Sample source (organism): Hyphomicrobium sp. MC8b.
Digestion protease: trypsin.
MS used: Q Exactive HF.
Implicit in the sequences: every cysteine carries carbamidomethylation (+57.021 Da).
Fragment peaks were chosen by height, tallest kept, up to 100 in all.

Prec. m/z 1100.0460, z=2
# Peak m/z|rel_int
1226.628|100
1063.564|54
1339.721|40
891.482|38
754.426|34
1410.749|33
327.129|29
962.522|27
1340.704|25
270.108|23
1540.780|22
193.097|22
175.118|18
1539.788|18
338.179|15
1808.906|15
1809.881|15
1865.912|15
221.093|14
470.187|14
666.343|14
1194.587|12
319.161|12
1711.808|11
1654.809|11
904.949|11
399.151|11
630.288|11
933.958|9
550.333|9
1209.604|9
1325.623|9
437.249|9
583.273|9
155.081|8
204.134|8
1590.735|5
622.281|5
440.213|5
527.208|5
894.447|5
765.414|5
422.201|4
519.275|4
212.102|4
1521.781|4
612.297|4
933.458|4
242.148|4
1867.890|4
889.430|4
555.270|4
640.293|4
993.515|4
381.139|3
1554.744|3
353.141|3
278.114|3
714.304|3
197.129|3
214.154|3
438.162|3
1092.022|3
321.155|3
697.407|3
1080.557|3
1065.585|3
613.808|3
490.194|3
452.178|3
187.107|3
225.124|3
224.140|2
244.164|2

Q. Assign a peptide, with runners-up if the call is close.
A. GYLGPGDEAIYTAHGFLVYR (99%)

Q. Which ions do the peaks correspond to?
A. 155.081 (int. GP), 175.118 (y1), 193.097 (a2), 212.102 (int. GPG), 221.093 (b2), 270.108 (int. PGD), 321.155 (y2-NH3), 327.129 (int. GPGD), 338.179 (y2), 399.151 (int. PGDE), 437.249 (y3), 470.187 (int. PGDEA), 550.333 (y4), 583.273 (int. PGDEAI), 697.407 (y5), 754.426 (y6), 891.482 (y7), 904.949 (y16²⁺), 933.458 (y17²⁺), 962.522 (y8), 1063.564 (y9), 1209.604 (y10-NH3), 1226.628 (y10), 1339.721 (y11), 1410.749 (y12), 1521.781 (y13-H2O), 1539.788 (y13), 1540.780 (y13+i), 1654.809 (y14), 1808.906 (y16), 1865.912 (y17)

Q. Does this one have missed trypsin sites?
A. It has none.